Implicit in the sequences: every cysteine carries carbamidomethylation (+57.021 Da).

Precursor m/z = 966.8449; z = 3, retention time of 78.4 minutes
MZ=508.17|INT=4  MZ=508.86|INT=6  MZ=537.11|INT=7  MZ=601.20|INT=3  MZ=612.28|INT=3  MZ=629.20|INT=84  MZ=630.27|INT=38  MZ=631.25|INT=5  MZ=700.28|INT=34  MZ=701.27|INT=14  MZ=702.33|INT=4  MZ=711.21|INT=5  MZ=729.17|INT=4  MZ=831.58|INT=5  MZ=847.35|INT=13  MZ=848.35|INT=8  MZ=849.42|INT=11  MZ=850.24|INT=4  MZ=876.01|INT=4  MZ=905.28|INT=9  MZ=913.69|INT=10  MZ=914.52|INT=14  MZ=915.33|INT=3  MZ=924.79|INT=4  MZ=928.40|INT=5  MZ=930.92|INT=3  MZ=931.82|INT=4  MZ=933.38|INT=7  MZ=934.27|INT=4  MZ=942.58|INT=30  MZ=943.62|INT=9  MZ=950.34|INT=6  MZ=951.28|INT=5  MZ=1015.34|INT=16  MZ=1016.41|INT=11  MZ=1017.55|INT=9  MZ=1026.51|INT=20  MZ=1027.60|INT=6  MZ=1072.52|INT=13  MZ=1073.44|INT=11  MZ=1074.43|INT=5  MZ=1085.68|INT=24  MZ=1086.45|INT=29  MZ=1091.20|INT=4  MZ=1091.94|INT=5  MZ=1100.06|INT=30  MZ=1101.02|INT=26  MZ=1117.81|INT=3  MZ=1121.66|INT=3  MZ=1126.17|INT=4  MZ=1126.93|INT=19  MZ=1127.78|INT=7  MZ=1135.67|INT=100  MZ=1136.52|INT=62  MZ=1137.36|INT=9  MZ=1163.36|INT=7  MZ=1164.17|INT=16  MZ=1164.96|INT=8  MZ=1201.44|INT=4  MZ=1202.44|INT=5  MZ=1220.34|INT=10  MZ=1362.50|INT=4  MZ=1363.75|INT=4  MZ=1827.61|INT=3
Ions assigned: 629.20 is y5 | 700.28 is y6 +A | 847.35 is y7 +F | 1015.34 is y9 +PA | 508.17 is y9++ | 1072.52 is y10 +G | 1201.44 is y11 +E | 601.20 is y11++ | 1085.68 is y20++ | 1163.36 is y22++ +GV | 1220.34 is y23++ +L | 729.17 is b8 | 849.42 is b17++ | 913.69 is b18++ +E | 942.58 is b19++ +G | 1026.51 is b21++ +PA | 1100.06 is b22++ +F | 1135.67 is b23++ +A | 1362.50 is b27++ | 933.38 is b19-H2O++ | 905.28 is b18-H2O++ or b18-NH3++ | 701.27 is y6 13C | 848.35 is y7 13C | 1016.41 is y9 13C
Possible peptides: {"STSALLGVPLGHNSSYLEGPAFAPPFIR": 0.90}
Formula: C134H204N34O38; Calculated mass: 2897.5076 Da; Backbone bonds with an ion: 10 of 27; Residues the ladder does not order: S1-L5, G7-V8, P9-L17, P20-A21, P24-I27

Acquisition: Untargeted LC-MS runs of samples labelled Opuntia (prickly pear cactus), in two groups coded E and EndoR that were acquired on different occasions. Enzymatic digestion was performed using trypsin. Fragmentation by CID. Low-resolution MS/MS; allow 0.5 m/z on fragment masses.